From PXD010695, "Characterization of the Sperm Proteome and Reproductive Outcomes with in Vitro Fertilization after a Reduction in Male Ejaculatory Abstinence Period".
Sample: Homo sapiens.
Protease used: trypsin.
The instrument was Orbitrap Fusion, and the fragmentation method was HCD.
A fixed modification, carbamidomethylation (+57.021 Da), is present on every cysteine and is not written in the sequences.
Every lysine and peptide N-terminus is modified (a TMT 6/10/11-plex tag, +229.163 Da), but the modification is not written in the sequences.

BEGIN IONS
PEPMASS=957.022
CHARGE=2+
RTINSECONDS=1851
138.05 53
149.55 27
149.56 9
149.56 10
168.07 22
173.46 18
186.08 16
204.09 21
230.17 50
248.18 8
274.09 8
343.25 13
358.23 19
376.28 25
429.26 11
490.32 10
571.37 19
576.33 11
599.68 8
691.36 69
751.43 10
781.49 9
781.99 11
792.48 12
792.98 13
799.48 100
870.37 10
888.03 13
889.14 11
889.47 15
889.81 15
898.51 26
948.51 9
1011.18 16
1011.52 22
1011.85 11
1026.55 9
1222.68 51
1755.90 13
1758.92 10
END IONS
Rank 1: QAFDPVQFNFNK
How sure: 0.99
Molecular formula: C84[13C]8H135N19[15N]2O23
Calculated monoisotopic mass: 1912.0249 Da
Protein match: GDP-D-glucose phosphorylase 1 (GDPGP1, Q6ZNW5)
Neutral mass: 1912.029 Da
Stretches of unproven order: P5-V6, Q7-F8, N9-F10
What each peak is: whole tag (230.17) | b1 (358.23) | y1 (376.28) | b2 (429.26) | y2 (490.32) | b3 (576.33) | b4 (691.36) | y4 (751.43) | prec-NH3 2+ (948.51) | y6 (1026.55) | y8 (1222.68)